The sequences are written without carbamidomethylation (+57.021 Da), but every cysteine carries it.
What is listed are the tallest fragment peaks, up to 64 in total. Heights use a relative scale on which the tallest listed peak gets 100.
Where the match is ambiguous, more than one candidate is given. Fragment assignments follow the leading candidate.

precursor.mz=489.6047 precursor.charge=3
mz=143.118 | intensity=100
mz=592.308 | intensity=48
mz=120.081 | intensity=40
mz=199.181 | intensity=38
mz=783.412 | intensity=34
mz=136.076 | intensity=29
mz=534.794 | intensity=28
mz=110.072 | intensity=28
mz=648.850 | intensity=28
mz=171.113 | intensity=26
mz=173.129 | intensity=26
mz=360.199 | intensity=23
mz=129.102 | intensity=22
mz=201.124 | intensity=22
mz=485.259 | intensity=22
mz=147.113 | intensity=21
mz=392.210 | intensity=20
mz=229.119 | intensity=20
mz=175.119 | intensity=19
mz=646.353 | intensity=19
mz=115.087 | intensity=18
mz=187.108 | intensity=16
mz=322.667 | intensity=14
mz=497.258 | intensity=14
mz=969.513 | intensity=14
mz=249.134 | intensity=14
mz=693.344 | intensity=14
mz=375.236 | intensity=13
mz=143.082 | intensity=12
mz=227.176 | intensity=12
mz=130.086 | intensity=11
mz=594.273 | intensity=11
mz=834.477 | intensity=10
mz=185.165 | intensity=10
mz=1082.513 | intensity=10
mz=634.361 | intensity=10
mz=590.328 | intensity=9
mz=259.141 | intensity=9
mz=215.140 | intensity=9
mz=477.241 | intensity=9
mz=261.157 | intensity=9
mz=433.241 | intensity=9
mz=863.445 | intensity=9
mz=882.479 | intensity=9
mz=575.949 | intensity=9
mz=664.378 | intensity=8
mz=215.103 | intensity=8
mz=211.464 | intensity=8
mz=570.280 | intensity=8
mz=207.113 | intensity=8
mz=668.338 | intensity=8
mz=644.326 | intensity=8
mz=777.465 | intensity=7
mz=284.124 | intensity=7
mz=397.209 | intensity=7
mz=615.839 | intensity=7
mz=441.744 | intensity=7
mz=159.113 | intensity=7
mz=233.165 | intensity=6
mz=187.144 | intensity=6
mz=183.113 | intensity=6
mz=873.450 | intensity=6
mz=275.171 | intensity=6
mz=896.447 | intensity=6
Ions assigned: 147.113 -> y1; 275.171 -> y3; 433.241 -> y5; 646.353 -> y7; 783.412 -> y8; 392.210 -> y8(2+); 882.479 -> y9; 441.744 -> y9(2+); 969.513 -> y10; 485.259 -> y10(2+); 534.794 -> y11(2+); 592.308 -> y12(2+); 648.850 -> y13(2+); 171.113 -> b2; 129.102 -> y1-H2O; 130.086 -> y1-NH3; 201.124 -> y2-NH3; 143.118 -> a2; 159.113 -> internal VS-CO; 187.108 -> internal VS; 199.181 -> internal LI-CO; 215.103 -> internal DV; 227.176 -> internal LI; 229.119 -> internal ID; 110.072 -> imm. H
Proposed sequence: GLIDVSVHNVASGAK
Confidence: almost certain, 99%
Other contenders: n/a
Mods: none
Molecular formula: C63H107N19O21
Theoretical neutral mass: 1465.7889 Da
Precursor error: +2.3 ppm
Bonds covered: 10 of 14
Source protein: Aerotaxis sensor receptor (Chemotaxis transducer) transmembrane protein (H16_B1038, Q0K2E5)
Measured neutral mass: 1465.792 Da
Residues whose order the peaks leave open: G1-L2, N9-V10, A11-S12, G13-A14

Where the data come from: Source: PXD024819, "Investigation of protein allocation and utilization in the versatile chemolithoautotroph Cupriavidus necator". The analysed material came from Cupriavidus necator H16. Conditions of this sample: strain: H16 (DSM 428); genome: GCA_000009285.2; material: whole cells; setting: chemostat steady state; medium: minimal medium, ammonium limitation (fructose carbon source); dilution rate: 0.25 per hour. Digestion was done with trypsin. MS2 spectra: HCD, acquired on Q Exactive HF.